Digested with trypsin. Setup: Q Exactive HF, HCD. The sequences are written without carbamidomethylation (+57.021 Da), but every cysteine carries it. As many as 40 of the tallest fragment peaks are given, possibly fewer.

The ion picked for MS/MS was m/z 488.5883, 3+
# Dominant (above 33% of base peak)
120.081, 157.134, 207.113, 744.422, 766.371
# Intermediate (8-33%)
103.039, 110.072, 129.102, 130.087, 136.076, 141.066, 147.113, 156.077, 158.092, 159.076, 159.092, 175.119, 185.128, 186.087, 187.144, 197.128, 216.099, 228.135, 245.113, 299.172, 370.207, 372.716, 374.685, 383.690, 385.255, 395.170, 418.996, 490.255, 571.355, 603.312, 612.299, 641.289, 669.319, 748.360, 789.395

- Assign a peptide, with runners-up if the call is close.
  ALNAITNPGTNSYK
Probability correct: 99%

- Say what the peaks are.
  129.102 [y1-H2O] | 130.087 [y1-NH3] | 136.076 [imm. Y] | 141.066 [int. GT-H2O] | 147.113 [y1] | 157.134 [a2] | 158.092 [int. NA-CO] | 159.076 [int. GT] | 185.128 [b2] | 186.087 [int. NA] | 216.099 [int. TN] | 228.135 [int. LN] | 299.172 [b3] | 370.207 [b4] | 374.685 [y7-H2O²⁺] | 383.690 [y7²⁺] | 612.299 [y5] | 669.319 [y6] | 748.360 [y7-H2O] | 766.371 [y7]

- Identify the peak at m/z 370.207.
  It is b4 at m/z 370.207: the first 4 residues (ALNA), charge 1+.

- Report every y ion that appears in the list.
  y1, y5, y6 and y7.

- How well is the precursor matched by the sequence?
  The expected m/z is 488.5878, making the error +1.0 ppm.

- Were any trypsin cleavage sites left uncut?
  Zero missed sites.